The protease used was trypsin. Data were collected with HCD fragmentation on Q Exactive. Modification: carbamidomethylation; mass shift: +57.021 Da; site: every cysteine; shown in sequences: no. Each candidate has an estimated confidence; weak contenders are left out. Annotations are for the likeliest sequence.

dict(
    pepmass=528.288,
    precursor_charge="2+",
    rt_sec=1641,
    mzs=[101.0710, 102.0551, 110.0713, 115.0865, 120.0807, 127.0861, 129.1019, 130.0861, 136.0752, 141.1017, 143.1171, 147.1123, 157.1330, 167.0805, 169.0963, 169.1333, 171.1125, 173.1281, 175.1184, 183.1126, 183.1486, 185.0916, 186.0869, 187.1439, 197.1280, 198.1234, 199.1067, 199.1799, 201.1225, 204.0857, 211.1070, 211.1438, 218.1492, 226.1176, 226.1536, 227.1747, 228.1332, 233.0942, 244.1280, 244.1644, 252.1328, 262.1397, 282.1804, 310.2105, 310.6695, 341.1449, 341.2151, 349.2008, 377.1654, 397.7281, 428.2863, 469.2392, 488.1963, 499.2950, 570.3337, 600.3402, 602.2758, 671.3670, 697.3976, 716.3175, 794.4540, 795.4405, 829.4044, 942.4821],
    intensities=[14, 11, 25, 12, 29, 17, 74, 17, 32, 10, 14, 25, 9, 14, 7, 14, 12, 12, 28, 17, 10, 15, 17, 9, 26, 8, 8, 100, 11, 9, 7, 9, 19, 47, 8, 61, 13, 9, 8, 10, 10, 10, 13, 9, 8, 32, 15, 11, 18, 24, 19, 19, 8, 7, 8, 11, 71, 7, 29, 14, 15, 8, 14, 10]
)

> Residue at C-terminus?
Aspartate (D)

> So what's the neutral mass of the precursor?
The calculation (m/z − 1.00728) × 2 returns 1054.561 Da.

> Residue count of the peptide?
Number of residues: 9.

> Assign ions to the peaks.
101.0710: Q immonium, 199.1799: a2, 227.1747: b2, 244.1280: y2-18, 262.1397: y2, 341.1449: PQD internal, 341.2151: LLN internal, 377.1654: y3, 469.2392: PQDK internal, 488.1963: y4-17, 602.2758: y5, 716.3175: y6, 829.4044: y7, 942.4821: y8

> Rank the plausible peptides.
ILLNPQDKD
Certainty: confident
Not ruled out: none found

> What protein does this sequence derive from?
Polymeric immunoglobulin receptor (PIGR, P01833, Homo sapiens), residues 297 to 305.